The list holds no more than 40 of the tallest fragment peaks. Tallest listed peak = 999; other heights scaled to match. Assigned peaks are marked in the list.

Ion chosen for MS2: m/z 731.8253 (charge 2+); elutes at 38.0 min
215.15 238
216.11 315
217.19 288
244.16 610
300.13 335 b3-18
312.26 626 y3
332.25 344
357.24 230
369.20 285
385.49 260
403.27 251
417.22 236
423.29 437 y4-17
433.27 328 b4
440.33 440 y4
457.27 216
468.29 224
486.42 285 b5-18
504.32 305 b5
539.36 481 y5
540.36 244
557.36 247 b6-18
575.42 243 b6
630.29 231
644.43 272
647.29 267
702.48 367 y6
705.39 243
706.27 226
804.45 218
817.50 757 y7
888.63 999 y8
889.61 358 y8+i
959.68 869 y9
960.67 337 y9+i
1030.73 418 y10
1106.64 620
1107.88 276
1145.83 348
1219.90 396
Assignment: TSEDAAADYVQGVH, probability 99%
Formula: C61H91N17O25
Calculated monoisotopic mass: 1461.6372 Da
Error: -0.8 ppm
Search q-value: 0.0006
Peptide ends: one end was not made by the enzyme
Residues the ladder does not order: T1-D4, G12-H14

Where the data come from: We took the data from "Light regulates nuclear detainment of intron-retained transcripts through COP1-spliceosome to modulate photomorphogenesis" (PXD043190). Sample organism: Arabidopsis thaliana. Protein cleavage by trypsin. Which instrument and fragmentation? Orbitrap Fusion and HCD. MS2 resolution: low (0.5 m/z tolerance).